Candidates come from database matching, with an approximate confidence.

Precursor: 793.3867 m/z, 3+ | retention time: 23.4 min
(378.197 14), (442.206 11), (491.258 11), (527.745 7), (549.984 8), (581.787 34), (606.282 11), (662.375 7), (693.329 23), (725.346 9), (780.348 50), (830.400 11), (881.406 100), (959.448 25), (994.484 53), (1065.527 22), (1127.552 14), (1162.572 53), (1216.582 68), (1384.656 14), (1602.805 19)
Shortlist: {"ELQEFKPASDAPAITSSDLGC[+71.0371]K": "very low"}
Observed mass: 2377.138 Da
Assignments:
(378.197 14) ?, (442.206 11) ?, (491.258 11) y(4), (527.745 7) ?, (549.984 8) ?, (581.787 34) y(11)(2+), (606.282 11) y(5), (662.375 7) ?, (693.329 23) y(6), (725.346 9) ?, (780.348 50) y(7), (830.400 11) ?, (881.406 100) y(8), (959.448 25) ?, (994.484 53) y(9), (1065.527 22) y(10), (1127.552 14) b(10)-18, (1162.572 53) y(11), (1216.582 68) b(11), (1384.656 14) b(13), (1602.805 19) ?

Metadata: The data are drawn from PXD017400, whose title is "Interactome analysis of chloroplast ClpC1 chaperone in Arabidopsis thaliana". Derived from Arabidopsis thaliana. The digestion used trypsin. These spectra were measured on Q Exactive.